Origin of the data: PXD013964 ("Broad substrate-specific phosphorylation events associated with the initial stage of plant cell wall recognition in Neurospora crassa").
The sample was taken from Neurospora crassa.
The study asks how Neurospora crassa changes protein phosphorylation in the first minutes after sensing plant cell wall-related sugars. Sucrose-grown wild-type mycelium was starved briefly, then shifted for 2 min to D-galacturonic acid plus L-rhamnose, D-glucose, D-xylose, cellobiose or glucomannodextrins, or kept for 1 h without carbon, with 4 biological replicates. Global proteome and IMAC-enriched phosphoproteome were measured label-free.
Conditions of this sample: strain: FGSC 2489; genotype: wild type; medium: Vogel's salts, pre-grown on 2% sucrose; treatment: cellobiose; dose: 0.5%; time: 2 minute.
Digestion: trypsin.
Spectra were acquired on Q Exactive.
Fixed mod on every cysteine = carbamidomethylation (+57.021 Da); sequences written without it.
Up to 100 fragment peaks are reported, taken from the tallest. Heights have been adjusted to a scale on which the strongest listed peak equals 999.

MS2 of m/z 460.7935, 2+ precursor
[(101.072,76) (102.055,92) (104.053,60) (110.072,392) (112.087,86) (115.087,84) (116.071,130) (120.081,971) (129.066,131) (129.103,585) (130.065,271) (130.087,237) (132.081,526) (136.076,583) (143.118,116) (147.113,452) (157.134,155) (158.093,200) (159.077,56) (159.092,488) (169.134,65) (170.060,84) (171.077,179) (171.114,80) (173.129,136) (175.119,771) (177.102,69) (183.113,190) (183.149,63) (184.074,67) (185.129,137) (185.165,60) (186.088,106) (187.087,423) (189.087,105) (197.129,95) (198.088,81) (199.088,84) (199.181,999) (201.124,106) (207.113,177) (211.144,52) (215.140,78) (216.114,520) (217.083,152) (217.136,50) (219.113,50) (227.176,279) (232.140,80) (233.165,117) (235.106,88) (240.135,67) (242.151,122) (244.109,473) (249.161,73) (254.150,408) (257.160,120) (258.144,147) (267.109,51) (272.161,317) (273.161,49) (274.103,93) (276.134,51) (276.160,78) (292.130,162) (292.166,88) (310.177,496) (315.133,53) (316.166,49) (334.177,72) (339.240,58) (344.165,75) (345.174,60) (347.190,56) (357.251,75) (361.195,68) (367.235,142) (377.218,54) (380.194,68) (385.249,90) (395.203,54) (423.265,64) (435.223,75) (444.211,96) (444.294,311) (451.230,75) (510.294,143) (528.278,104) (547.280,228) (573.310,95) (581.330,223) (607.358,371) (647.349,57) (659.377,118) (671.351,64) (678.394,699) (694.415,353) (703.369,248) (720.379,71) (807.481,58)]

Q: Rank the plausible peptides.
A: IIIASLYK 99%

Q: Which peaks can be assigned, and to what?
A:
y1-H2O: 129.103
y1-NH3: 130.087
immonium Y: 136.076
y1: 147.113
a2: 199.181
b2: 227.176
int(IAS-H2O): 254.150
int(IAS): 272.161
y2-H2O: 292.166
y2: 310.177
y3: 423.265
int(ASLY): 435.223
y4: 510.294
y5: 581.330
y6: 694.415

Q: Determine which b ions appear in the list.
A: b2.